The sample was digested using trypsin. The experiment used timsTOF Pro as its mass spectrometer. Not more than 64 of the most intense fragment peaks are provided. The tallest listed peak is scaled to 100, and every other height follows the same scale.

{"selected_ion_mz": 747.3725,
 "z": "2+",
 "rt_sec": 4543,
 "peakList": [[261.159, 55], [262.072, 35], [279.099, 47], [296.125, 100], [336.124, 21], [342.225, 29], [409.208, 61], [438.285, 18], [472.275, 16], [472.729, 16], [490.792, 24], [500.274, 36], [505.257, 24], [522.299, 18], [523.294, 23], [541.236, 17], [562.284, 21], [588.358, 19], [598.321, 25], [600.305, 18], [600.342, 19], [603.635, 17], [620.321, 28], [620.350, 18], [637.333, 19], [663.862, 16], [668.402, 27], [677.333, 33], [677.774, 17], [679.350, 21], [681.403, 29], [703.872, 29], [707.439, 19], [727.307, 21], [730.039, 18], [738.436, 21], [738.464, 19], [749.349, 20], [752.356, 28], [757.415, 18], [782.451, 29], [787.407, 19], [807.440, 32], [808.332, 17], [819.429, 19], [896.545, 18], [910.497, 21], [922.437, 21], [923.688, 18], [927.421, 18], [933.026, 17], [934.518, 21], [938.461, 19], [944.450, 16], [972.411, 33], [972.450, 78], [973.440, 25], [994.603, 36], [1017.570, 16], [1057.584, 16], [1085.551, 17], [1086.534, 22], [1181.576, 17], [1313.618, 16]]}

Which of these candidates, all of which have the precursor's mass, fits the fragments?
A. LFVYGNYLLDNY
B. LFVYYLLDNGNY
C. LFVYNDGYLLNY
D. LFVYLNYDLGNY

Best fit: C
b and y ions that find a matching peak: 3 for A, 3 for B, 9 for C and 3 for D.

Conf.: very high
Annotated peaks:
296.125,y2
409.208,y3
522.299,y4
261.159,b2
523.294,b4
637.333,b5
752.356,b6
972.450,b8
1085.551,b9
279.099,y2-NH3
505.257,y4-NH3
1181.576,b10-NH3
944.450,a8